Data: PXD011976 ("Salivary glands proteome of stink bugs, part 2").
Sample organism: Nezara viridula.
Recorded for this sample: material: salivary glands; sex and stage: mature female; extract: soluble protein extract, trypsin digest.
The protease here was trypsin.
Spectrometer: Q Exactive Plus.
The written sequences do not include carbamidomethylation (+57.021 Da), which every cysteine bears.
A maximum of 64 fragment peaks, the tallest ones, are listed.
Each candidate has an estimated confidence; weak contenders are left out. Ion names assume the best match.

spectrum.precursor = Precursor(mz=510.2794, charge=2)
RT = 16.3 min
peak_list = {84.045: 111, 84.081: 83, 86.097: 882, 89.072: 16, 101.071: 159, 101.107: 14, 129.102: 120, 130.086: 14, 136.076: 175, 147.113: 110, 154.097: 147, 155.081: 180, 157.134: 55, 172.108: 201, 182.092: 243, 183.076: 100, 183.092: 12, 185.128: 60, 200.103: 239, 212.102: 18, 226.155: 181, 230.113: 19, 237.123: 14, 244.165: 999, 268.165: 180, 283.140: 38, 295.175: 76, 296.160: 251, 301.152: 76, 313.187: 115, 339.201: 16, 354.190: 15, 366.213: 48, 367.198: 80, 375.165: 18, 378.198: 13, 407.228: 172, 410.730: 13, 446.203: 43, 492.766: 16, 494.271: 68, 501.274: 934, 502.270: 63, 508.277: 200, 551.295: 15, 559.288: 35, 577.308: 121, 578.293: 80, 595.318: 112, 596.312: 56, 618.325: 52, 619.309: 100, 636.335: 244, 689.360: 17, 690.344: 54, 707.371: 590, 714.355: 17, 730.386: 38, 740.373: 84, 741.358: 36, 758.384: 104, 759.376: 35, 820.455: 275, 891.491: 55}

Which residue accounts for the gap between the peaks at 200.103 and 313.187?
The gap is 113.084, which matches leucine or isoleucine (L/I), residue mass 113.084.

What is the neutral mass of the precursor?
1018.544 Da, the result of (m/z minus 1.00728) times 2.

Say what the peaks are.
y1 +K at 147.113, y2 +P at 244.165, y3 +Y at 407.228, y4 +T at 508.277, y5 +Q at 636.335, y6 +A at 707.371, y6(2+) at 354.190, y7 +I at 820.455, y7(2+) at 410.730, y8 +A at 891.491, b2 +QA at 200.103, b3 +I at 313.187, y1-H2O at 129.102, y1-NH3 at 130.086, y2-H2O at 226.155, y5-H2O at 618.325, y5-NH3 at 619.309, y6-H2O at 689.360, y6-NH3 at 690.344, b2-H2O at 182.092, b2-NH3 at 183.076, b3-H2O at 295.175, b3-NH3 at 296.160, b4-H2O at 366.213, b4-NH3 at 367.198, b5-H2O at 494.271, b6-H2O at 595.318, b7-H2O at 758.384, a1 at 101.071, a2 at 172.108, prec-H2O(2+) at 501.274, internal AI-CO at 157.134, internal AI at 185.128, internal QT-H2O at 212.102, internal QT at 230.113, internal AQT-H2O at 283.140, internal AQT at 301.152, Q-NH3 immonium at 84.045, K-NH3 immonium at 84.081, L/I immonium at 86.097, K immonium at 101.107, Y immonium at 136.076

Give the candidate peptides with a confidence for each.
QAIAQTYPK
Confidence in the match: very high, 99%